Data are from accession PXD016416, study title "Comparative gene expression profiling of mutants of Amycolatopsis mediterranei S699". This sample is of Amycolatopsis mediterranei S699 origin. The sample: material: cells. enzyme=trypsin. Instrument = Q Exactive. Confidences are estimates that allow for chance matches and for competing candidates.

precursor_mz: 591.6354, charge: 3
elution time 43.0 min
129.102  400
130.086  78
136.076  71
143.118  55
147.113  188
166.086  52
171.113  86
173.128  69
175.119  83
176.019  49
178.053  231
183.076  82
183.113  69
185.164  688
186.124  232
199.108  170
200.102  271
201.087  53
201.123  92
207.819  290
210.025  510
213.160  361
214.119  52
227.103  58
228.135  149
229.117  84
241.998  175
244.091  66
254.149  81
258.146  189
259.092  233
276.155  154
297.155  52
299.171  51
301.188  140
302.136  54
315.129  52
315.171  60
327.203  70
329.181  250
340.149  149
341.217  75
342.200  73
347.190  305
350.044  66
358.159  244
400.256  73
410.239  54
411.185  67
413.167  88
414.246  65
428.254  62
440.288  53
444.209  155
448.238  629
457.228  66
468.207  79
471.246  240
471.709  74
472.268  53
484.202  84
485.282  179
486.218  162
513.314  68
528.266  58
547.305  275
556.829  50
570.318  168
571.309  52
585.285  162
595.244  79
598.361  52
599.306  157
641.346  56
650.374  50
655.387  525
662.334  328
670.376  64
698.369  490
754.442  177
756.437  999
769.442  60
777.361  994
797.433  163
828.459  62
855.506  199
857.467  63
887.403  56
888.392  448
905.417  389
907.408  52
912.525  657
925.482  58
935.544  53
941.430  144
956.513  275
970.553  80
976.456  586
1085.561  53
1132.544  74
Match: IVEEVAGVAQDDVTAEK (very high)
Mods: none | Molecular formula: C75H125N19O30 | Matched intensity: 56% | Bond coverage: 15 of 16 | Organism: Amycolatopsis mediterranei
Annotation: y1-H2O+ at 129.102, y1-NH3+ at 130.086, int. VA-CO at 143.118, y1+ at 147.113, int. VA at 171.113, int. VT-CO at 173.128, int. AE-H2O at 183.076, int. VT-H2O at 183.113, a2+ at 185.164, int. AQ at 200.102, int. AE at 201.087, int. VT at 201.123, b2+ at 213.160, int. VAG at 228.135, int. VE at 229.117, int. QD at 244.091, y2-H2O+ at 258.146, int. EE at 259.092, y2+ at 276.155, int. VAQ at 299.171, int. TAE at 302.136, int. AQD at 315.129, int. VAGV at 327.203, y3-H2O+ at 329.181, int. VEE-H2O at 340.149, b3+ at 342.200, y3+ at 347.190, int. VEE at 358.159, y8-H2O++ at 444.209, y4+ at 448.238, int. VEEV at 457.228, b4+ at 471.246, y5+ at 547.305, b5+ at 570.318, b6+ at 641.346, y6+ at 662.334, a7+ at 670.376, b7+ at 698.369, a8+ at 769.442, y7+ at 777.361, b8+ at 797.433, y8-H2O+ at 887.403, y8-NH3+ at 888.392, y8+ at 905.417, y9+ at 976.456, y11+ at 1132.544